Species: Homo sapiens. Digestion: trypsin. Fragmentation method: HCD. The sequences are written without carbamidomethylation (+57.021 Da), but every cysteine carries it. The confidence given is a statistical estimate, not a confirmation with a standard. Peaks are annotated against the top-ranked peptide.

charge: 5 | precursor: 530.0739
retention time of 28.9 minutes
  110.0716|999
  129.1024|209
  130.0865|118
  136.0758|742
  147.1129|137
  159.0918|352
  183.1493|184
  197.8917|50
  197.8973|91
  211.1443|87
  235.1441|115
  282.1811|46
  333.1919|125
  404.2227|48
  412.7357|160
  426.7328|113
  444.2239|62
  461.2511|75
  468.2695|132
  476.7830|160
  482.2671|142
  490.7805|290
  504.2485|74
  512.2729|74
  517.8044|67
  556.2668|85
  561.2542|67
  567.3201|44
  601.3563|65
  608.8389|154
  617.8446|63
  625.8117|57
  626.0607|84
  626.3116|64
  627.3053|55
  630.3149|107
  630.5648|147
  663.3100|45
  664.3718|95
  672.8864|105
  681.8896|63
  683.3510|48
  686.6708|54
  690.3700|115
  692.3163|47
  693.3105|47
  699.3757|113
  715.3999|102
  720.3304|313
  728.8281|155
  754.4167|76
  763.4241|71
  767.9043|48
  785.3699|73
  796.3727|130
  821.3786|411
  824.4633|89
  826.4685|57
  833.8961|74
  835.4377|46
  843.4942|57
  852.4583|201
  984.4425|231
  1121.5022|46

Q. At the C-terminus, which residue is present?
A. Residue: lysine (K).

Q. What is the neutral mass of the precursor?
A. 2645.333 Da, where the mass equals 5 times (m/z − 1.00728).

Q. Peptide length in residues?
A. 22 residues long.

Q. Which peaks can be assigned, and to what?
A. 147.1129 -> y1 +K; 333.1919 -> y2 +W; 461.2511 -> y3 +Q; 663.3100 -> y5 +SD; 720.3304 -> y6 +G; 821.3786 -> y7 +T; 984.4425 -> y8 +Y; 1121.5022 -> y9 +H; 561.2542 -> y9^2+; 693.3105 -> y11^2+ +TY; 728.8281 -> y12^2+ +A; 785.3699 -> y13^2+ +L; 833.8961 -> y14^2+ +P; 556.2668 -> y14^3+; 843.4942 -> b7; 490.7805 -> b8^2+ +H; 681.8896 -> b12^2+; 763.4241 -> b13^2+ +Y; 129.1024 -> y1-H2O; 130.0865 -> y1-NH3; 444.2239 -> y3-NH3; 826.4685 -> b7-NH3; 482.2671 -> b8-NH3^2+; 672.8864 -> b12-H2O^2+; 754.4167 -> b13-H2O^2+; 183.1493 -> PL-CO internal; 211.1443 -> PL internal; 282.1811 -> PLA internal; 601.3563 -> PLRPH internal; 683.3510 -> PLATYH internal; 715.3999 -> PLRPHN internal; 110.0716 -> imm(H); 136.0758 -> imm(Y); 159.0918 -> imm(W)

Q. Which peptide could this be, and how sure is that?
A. KPLRPHNHPLATYHYTGSDQWK
Assignment confidence: 0.99
Other candidates: none in contention

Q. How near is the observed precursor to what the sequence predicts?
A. +3.0 ppm, based on a calculated m/z of 530.0723.

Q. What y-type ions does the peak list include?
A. y1, y2, y3, y5, y6, y7, y8, y9, y11, y12, y13 and y14.